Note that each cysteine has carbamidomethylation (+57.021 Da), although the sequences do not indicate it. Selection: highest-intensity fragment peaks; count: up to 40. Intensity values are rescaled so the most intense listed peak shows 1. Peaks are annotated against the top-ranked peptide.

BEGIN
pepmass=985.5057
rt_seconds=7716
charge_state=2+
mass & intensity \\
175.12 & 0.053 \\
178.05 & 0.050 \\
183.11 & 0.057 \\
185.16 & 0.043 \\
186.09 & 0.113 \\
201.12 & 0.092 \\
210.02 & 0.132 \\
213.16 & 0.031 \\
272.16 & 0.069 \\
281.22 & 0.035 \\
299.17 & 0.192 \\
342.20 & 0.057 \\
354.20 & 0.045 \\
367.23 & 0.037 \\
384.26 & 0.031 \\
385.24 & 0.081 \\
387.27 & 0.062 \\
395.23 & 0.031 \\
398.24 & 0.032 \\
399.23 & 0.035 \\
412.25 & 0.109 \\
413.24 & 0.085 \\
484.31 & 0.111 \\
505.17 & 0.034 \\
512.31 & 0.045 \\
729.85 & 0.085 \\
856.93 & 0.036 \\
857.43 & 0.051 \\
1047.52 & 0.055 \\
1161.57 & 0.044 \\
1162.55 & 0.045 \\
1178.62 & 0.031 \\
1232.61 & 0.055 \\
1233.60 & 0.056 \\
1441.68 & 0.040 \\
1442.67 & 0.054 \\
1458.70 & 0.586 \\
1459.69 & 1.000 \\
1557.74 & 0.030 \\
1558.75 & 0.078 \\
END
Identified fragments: no assignments
Best match: none found

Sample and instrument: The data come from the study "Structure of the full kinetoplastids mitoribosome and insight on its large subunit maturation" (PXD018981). Species in the dataset: Leishmania tarentolae and Trypanosoma cruzi cruzi. Cleavage enzyme: trypsin. Mass spectrometer used: Q Exactive.